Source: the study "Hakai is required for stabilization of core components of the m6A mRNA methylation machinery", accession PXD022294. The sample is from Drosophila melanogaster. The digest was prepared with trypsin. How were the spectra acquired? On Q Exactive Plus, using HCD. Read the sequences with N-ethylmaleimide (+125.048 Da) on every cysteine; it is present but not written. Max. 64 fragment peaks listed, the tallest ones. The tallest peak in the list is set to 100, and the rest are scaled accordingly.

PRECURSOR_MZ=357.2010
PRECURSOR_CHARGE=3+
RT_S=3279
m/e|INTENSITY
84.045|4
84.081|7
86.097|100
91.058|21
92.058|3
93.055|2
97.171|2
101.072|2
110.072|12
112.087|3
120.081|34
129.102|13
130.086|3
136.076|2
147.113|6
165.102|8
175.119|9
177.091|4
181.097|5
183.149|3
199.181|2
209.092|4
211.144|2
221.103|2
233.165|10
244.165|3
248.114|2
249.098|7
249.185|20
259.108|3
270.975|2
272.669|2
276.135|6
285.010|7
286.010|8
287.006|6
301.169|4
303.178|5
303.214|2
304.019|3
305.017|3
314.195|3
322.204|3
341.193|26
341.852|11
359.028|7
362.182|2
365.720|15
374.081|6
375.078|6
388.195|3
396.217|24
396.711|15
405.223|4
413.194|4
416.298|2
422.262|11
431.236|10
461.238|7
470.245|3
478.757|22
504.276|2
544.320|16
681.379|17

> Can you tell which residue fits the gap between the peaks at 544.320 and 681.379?
The separation is 137.059, consistent with histidine (H) at residue mass 137.059.

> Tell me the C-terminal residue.
The residue is arginine (R).

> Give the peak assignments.
mz,ion
175.12,y1 +R
303.18,y2 +Q
431.24,y3 +Q
544.32,y4 +L
681.38,y5 +H
341.19,y5^2+
405.22,y6^2+ +Q
478.76,y7^2+ +F
396.71,y6-17^2+
470.25,y7-17^2+
233.17,a2
276.14,int. FQ
413.19,int. FQH
84.05,imm Q-17
86.10,imm L/I
101.07,imm Q
110.07,imm H
112.09,imm R-17
120.08,imm F

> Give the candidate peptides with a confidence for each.
1. LFQHLQQR, 99%

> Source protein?
LD30416p (l(2)05287, Q95RG7), residues 659 to 666.

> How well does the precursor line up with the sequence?
Compared with the calculated m/z (357.2016), the error amounts to -1.6 ppm.

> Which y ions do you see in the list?
y1, y2, y3, y4, y5, y6 and y7.

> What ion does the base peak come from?
That's imm L/I at m/z 86.097, in other words the immonium ion of leucine or isoleucine.